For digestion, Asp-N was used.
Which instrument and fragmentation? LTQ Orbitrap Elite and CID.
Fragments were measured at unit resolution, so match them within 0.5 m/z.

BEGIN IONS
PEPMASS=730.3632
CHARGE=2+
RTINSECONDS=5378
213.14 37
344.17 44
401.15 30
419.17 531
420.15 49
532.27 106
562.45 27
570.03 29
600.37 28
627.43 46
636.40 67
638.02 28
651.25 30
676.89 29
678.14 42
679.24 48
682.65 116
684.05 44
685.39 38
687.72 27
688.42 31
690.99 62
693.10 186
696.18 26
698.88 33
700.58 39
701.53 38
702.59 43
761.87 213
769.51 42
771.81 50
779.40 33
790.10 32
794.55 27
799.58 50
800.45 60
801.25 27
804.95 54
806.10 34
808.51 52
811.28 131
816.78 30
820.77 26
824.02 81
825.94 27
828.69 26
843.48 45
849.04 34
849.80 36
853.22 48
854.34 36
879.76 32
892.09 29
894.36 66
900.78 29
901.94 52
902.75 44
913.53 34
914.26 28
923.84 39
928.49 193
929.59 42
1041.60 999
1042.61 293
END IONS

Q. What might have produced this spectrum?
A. DQSIRSLQIPDMG - confident

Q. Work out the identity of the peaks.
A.
| m/z | ion |
|---|---|
| 401.15 | y4-H2O |
| 419.17 | y4 |
| 420.15 | y4+i |
| 532.27 | y5 |
| 600.37 | b5 |
| 693.10 | b12^2 |
| 800.45 | b7 |
| 801.25 | b7+i |
| 843.48 | y8-NH3 |
| 928.49 | b8 |
| 929.59 | b8+i |
| 1041.60 | b9 |
| 1042.61 | b9+i |

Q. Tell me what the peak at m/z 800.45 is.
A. You are looking at b7 at m/z 800.45, which corresponds to the first 7 residues (DQSIRSL), charge 1+.

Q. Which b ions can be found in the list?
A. b5, b7, b8, b9 and b12.

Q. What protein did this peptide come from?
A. Glutamate synthase [NADH] (glt1, Q9C102), residues 853 to 865.